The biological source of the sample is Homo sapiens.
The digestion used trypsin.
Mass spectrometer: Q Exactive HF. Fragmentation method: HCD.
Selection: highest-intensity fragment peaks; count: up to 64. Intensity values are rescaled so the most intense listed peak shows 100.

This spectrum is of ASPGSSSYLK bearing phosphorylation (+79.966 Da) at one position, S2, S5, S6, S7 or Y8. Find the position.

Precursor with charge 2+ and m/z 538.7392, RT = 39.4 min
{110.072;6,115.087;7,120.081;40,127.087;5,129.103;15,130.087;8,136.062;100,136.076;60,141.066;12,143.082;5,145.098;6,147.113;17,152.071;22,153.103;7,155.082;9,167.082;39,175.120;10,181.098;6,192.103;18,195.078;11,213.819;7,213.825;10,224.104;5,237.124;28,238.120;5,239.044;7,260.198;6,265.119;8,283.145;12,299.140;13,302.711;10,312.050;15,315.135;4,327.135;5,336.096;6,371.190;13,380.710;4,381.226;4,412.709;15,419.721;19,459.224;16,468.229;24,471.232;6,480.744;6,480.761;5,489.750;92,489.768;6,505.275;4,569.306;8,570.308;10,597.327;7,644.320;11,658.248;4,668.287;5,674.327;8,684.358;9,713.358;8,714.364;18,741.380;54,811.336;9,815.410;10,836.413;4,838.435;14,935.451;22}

The location is S2: AS(+79.97)PGSSSYLK. Compatible with y8++ at 419.721, y7+ at 741.380 and y8+ at 838.435: S2. Not compatible: S5. y8++ at 419.721, y7+ at 741.380 and y8+ at 838.435 can be matched with the modification on S2, but not with it on S6. The evidence from y8++ at 419.721, y7+ at 741.380 and y8+ at 838.435 fits S2 and not S7.

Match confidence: 99%
Peak labels: 129.103: y1-H2O+ | 130.087: y1-NH3+ | 136.076: immonium Y | 141.066: b2-H3PO4+ | 147.113: y1+ | 238.120: b3-H3PO4+ | 239.044: b2+ | 260.198: y2+ | 336.096: b3+ | 371.190: y7++ | 419.721: y8++ | 489.750: parent-H3PO4++ | 597.327: y5+ | 684.358: y6+ | 741.380: y7+ | 838.435: y8+